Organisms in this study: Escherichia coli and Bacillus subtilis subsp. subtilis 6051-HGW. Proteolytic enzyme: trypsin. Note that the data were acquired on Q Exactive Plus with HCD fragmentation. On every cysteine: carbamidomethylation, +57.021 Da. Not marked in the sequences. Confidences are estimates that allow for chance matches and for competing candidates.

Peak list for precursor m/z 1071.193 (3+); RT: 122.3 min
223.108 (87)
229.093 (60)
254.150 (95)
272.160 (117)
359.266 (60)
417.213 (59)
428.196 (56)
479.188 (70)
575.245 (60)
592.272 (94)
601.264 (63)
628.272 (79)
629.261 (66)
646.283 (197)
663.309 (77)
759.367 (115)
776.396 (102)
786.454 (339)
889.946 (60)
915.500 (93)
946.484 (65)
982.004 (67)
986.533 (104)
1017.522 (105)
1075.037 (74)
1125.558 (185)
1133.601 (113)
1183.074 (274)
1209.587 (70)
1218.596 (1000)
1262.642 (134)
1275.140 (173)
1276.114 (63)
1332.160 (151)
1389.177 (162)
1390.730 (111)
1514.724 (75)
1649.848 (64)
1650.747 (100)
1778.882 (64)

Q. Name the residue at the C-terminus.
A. Lysine, symbol K.

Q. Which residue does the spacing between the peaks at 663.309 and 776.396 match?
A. A gap of 113.087 fits leucine or isoleucine (L/I), residue mass 113.084.

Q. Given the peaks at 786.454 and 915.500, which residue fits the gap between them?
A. The residue mass of glutamate (E) is 129.043, which matches the gap of 129.046.

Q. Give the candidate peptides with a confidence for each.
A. ALSYNNIADTDAALECVKEFAEPACVIVK
Conf.: 99%

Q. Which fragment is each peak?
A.
- int(NN), 229.093
- b3-H2O, 254.150
- b3, 272.160
- y3, 359.266
- b4-H2O, 417.213
- int(PACV), 428.196
- int(SYNN), 479.188
- b6-NH3, 646.283
- b6, 663.309
- b7-NH3, 759.367
- b7, 776.396
- y7, 786.454
- y15^2+, 889.946
- y8, 915.500
- y16^2+, 946.484
- y17^2+, 982.004
- y9, 986.533
- y18^2+, 1017.522
- y19^2+, 1075.037
- y20^2+, 1125.558
- y10, 1133.601
- y21^2+, 1183.074
- y22-H2O^2+, 1209.587
- y22^2+, 1218.596
- y11, 1262.642
- y23^2+, 1275.140
- y24^2+, 1332.160
- y25^2+, 1389.177
- y12, 1390.730
- y14, 1649.848
- y15, 1778.882

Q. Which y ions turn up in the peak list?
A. y3, y7, y8, y9, y10, y11, y12, y14, y15, y16, y17, y18, y19, y20, y21, y22, y23, y24 and y25.

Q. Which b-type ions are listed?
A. b3, b6 and b7.

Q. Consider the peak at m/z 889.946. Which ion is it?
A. The peak at m/z 889.946 is assigned to y15^2+, which represents the last 15 residues (ECVKEFAEPACVIVK), charge 2+.

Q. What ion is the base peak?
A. m/z 1218.596: y22^2+, the last 22 residues (ADTDAALECVKEFAEPACVIVK), charge 2+.